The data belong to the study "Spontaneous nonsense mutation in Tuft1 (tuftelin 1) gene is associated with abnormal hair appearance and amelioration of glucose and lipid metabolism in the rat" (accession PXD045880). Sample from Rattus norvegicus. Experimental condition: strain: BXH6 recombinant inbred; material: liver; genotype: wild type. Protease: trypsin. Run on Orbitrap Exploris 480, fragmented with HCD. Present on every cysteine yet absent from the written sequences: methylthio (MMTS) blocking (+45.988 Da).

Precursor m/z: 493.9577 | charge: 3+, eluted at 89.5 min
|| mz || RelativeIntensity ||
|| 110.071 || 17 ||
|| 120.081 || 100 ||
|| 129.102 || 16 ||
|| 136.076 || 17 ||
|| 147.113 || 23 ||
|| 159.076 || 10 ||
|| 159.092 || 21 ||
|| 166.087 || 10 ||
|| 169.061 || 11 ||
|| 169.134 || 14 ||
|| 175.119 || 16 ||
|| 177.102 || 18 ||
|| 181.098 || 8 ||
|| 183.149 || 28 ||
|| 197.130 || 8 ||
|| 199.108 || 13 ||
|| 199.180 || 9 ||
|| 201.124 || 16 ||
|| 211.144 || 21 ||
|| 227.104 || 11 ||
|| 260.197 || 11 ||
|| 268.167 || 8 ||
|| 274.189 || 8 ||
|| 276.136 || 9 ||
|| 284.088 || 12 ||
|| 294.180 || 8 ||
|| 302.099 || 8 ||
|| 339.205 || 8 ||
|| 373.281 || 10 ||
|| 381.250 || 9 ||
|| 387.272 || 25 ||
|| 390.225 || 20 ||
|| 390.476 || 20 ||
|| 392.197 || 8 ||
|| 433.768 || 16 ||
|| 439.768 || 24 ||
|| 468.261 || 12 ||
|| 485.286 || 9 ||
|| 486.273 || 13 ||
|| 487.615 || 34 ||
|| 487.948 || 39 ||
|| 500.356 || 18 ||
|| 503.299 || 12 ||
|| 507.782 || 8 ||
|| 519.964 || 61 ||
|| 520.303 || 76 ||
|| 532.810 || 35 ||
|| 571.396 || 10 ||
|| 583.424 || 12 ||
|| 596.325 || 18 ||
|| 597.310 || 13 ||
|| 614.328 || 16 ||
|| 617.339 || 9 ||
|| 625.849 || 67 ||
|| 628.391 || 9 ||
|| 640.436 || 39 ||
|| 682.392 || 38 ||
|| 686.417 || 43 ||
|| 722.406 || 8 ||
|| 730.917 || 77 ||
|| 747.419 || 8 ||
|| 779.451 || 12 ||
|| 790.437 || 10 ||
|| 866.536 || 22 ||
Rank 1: QPIFQPEGPIILK, 99%
Modifications: none
Chemical formula: C71H114N16O18
Explained intensity: 29%
Backbone bonds with an ion: 8 of 12
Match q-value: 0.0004
Neutral mass: 1478.851 Da
Residues the ladder does not order: Q1-I3, P6-E7, P9-I10
Peak assignments: {"immonium F": 120.081, "prec-H2O 3+": 487.948, "y6": 640.436, "y1": 147.113, "y8": 866.536, "b5-H2O": 596.325, "y8 2+": 433.768, "b5": 614.328, "y1-H2O": 129.102, "b4": 486.273, "b5-NH3": 597.310, "b4-H2O": 468.261, "y5": 583.424, "y2": 260.197, "y3": 373.281, "int. GPII": 381.250, "int. GPI": 268.167, "b3": 339.205}